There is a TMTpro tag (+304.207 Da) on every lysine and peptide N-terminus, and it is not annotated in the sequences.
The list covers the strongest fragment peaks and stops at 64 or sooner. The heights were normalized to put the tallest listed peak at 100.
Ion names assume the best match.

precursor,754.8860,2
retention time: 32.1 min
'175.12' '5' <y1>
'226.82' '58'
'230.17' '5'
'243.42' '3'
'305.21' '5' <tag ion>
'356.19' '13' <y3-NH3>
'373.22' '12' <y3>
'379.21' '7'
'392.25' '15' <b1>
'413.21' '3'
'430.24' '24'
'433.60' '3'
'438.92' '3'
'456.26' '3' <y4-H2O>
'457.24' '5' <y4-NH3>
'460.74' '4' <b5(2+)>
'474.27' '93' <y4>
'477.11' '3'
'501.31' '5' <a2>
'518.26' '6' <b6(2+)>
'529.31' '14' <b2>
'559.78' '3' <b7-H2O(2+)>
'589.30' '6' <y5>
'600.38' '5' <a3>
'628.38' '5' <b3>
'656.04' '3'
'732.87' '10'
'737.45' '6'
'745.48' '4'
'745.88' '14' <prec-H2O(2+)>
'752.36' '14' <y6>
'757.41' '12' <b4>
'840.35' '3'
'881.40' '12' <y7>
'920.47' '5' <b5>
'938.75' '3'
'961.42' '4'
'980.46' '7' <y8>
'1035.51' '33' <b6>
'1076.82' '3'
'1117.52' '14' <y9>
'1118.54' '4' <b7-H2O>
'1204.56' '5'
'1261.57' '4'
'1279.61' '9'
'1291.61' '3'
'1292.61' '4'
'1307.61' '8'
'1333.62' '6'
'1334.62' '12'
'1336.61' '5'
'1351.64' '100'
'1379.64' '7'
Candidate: SHVEYDTPTR
Est. probability: 0.99
Molecular formula: C59[13C]7H102N16[15N]2O22
Mass error: -1.1 ppm

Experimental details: Peptides were produced with trypsin as the protease. The instrument was Orbitrap Fusion Lumos.